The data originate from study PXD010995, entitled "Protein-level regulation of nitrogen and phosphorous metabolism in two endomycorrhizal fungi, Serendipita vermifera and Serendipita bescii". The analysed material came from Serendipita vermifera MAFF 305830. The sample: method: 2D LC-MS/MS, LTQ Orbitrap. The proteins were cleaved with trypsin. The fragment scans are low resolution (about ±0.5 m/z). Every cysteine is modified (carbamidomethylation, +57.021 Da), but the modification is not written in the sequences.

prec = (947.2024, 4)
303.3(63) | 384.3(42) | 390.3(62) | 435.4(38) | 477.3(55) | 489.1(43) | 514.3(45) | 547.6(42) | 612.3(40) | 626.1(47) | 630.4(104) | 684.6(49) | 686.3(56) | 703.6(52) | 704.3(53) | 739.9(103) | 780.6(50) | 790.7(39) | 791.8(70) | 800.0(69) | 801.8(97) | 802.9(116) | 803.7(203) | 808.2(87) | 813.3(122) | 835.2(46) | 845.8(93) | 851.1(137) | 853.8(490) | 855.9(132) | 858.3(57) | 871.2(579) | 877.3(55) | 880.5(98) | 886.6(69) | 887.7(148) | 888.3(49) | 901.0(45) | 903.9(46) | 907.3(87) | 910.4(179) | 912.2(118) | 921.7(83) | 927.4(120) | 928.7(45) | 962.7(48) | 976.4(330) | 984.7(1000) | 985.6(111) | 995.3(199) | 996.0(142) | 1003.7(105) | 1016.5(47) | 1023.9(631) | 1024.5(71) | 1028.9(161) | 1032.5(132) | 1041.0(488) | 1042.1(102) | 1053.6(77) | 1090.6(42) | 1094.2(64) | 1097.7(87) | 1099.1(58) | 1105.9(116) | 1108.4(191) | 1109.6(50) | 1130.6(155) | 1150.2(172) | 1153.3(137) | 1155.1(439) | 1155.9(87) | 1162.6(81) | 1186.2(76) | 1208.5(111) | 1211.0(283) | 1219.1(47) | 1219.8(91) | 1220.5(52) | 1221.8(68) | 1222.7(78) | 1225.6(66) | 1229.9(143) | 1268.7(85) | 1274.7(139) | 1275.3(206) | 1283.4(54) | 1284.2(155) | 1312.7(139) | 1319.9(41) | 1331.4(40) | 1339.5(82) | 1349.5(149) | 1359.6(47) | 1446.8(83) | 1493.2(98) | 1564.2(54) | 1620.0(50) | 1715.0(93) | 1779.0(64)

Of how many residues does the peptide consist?
35 residues in total.

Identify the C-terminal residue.
Residue: arginine (R).

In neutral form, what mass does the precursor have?
It is 3784.780 Da, since (m/z − 1.00728) × 4 gives that value.

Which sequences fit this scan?
1) TPDYVQVTGFIQQDLINIDATDSGGELDPHGADQR | 99%

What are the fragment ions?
[(489.1, "y4"), (871.2, "y17^2"), (927.4, "y18^2"), (984.7, "y19^2"), (1041.0, "y20^2"), (1097.7, "y21^2"), (1155.1, "y22^2"), (1219.1, "y23^2"), (855.9, "y24^3"), (1339.5, "y25^2"), (995.3, "y28^3"), (477.3, "b4"), (704.3, "b6"), (1108.4, "b10"), (1349.5, "b12"), (853.8, "b15^2"), (1023.9, "b18^2"), (877.3, "y8-H2O"), (686.3, "b6-H2O"), (1090.6, "b10-H2O"), (813.3, "y16^2 or y23^3"), (1109.6, "b10 13C")]

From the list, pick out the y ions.
y4, y17, y18, y19, y20, y21, y22, y23, y24, y25 and y28.

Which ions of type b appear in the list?
b4, b6, b10, b12, b15 and b18.

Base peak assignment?
m/z 984.7 = y19^2; the last 19 residues (NIDATDSGGELDPHGADQR), charge 2+.

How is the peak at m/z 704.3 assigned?
m/z 704.3 corresponds to b6, i.e. the first 6 residues (TPDYVQ), charge 1+.